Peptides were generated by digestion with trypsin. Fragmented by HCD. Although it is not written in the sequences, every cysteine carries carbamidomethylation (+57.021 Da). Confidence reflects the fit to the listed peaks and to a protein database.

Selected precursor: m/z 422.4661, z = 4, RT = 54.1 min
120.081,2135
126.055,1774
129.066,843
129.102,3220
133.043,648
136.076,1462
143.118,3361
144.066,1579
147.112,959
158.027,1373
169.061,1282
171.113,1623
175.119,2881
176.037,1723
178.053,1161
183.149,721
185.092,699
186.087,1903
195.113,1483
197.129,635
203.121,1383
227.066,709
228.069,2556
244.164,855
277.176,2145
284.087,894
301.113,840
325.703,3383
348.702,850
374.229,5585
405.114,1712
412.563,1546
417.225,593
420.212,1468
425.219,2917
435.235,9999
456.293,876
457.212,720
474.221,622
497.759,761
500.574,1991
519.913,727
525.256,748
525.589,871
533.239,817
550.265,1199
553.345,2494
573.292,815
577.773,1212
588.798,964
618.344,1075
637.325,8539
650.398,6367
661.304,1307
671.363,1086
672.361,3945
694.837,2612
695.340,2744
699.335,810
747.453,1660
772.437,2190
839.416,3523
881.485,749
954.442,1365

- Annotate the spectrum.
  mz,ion
175.119,y1 +R
435.235,y3 +PY
550.265,y4 +D
588.798,y9++
637.325,y10++ +P
425.219,y10+++
694.837,y11++ +D
525.256,y13+++ +GQ
171.113,b2 +LG
417.225,y3-H2O
533.239,y4-NH3
839.416,y7-H2O
420.212,y7-H2O++
143.118,a2
301.113,int(GQD)
136.076,immonium Y
525.589,y13+++ iso1
695.340,y11++ iso1

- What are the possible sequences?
  * LGQDPYRLGHDPYR	0.99

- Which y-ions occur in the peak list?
  y1, y3, y4, y9, y10, y11 and y13.

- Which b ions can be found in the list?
  b2.